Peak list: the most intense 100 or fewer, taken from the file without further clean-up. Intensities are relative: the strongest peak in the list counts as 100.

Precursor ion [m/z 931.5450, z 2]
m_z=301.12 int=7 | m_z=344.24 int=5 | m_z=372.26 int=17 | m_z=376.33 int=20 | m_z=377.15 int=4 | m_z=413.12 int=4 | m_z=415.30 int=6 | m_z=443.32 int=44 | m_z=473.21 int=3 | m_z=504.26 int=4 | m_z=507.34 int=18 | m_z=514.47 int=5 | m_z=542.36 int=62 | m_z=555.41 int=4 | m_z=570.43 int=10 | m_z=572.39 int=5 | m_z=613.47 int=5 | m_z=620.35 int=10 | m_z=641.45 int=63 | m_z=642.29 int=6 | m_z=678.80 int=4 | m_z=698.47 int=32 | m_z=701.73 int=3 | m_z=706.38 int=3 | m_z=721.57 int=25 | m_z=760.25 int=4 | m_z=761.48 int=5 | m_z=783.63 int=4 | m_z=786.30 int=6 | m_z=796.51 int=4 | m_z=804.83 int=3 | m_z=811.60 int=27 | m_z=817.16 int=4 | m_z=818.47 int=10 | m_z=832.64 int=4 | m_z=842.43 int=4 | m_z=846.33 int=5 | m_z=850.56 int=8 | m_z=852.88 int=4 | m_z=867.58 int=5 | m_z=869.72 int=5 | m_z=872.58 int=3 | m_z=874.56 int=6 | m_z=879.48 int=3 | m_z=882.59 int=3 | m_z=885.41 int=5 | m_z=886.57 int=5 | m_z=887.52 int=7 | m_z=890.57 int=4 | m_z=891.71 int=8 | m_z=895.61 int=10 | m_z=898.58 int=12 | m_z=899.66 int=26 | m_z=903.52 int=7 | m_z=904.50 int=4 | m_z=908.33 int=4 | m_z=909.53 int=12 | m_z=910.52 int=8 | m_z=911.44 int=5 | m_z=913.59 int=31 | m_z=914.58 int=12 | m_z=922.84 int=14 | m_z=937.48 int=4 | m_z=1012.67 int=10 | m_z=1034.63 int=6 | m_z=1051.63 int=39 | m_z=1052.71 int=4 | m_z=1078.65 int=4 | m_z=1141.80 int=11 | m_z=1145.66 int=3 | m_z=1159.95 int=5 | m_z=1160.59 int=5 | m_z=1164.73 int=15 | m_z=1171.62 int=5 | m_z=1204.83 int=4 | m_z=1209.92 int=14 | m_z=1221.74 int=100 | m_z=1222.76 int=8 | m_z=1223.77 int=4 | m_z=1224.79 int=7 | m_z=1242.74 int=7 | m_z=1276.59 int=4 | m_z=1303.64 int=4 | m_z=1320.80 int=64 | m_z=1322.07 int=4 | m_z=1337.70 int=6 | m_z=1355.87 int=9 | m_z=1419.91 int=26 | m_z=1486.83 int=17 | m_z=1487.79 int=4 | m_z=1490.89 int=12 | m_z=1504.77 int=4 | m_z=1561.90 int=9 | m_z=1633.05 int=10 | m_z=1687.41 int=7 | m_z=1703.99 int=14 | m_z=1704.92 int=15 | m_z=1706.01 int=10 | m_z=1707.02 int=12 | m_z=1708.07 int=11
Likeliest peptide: (tmt)-AAAVVGINSETIMK(tmt)
Posterior probability: 99%
Modified residues: a TMT 6/10/11-plex tag on the N-terminus and a TMT 6/10/11-plex tag on K14 | Chemical formula: C76[13C]8H146N18[15N]2O24S | Calculated mass: 1861.0749 Da | Error: +0.3 ppm | Matched intensity: 63% | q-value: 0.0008 | Organism: Homo sapiens | Observed mass: 1861.075 Da | Order not fixed by the main ion series: none
Ion assignments:
301.12 b1
344.24 a2
372.26 b2
376.33 y1
377.15 y1 13C
415.30 a3
443.32 b3
507.34 y2
514.47 a4
542.36 b4
613.47 a5
620.35 y3
641.45 b5
642.29 b5 13C
698.47 b6
721.57 y4
811.60 b7
850.56 y5
922.84 parent-H2O^2+
937.48 y6
1012.67 b9
1034.63 y7-NH3
1051.63 y7
1052.71 y7 13C
1141.80 b10
1164.73 y8
1221.74 y9
1222.76 y9 13C
1224.79 b11-H2O
1242.74 b11
1320.80 y10
1355.87 b12
1419.91 y11
1486.83 b13
1487.79 b13 13C
1490.89 y12
1561.90 y13

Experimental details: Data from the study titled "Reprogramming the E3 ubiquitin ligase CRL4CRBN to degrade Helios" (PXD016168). Origin (species): Homo sapiens. Experimental condition: run type: fraction series; strain: Jurkat; material: cells; health: T-cell acute lymphoblastic leukemia cell line; time: 4 hours; tmt channels: vehicle (DMSO) x3, ALV1 1 µM, ALV2 1 µM; fraction: 23. The protease used was trypsin. Run on Orbitrap Fusion Lumos, fragmented with CID. Fragment m/z values are accurate only to about 0.5.